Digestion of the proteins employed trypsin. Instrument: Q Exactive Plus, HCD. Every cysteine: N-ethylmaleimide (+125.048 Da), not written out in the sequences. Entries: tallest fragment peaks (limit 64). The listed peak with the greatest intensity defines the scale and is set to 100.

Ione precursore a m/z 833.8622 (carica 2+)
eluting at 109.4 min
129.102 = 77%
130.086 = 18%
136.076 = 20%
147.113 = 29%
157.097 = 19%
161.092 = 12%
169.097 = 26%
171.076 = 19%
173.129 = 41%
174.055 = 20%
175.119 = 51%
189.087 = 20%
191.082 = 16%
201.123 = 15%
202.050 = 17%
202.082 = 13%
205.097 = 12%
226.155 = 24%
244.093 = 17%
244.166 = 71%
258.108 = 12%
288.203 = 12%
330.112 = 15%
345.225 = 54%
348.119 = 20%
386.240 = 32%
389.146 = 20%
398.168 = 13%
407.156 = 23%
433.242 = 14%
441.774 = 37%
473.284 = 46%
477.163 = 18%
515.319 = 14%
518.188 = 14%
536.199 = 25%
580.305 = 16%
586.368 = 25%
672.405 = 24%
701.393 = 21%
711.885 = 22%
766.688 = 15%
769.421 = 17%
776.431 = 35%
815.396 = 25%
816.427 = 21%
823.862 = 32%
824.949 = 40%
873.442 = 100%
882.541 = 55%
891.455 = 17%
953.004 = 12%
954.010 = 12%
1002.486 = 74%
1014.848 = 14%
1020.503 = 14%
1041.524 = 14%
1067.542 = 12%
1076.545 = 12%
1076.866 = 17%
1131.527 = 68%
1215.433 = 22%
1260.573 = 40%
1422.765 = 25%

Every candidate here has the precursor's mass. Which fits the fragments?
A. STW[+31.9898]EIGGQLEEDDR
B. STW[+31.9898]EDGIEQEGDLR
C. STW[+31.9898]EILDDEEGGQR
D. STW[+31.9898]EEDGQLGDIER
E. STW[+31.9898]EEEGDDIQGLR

Candidate E: STW[+31.9898]EEEGDDIQGLR. The number of matched b and y ions is 6 for A, 7 for B, 6 for C, 7 for D and 14 for E.

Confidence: good
Ions assigned:
175.119 → y1
288.203 → y2
345.225 → y3
473.284 → y4
586.368 → y5
701.393 → y6
816.427 → y7
873.442 → y8
1002.486 → y9
1131.527 → y10
1260.573 → y11
189.087 → b2
407.156 → b3
536.199 → b4
171.076 → b2-H2O
389.146 → b3-H2O
518.188 → b4-H2O
161.092 → a2
477.163 → int W[+31.9898]EE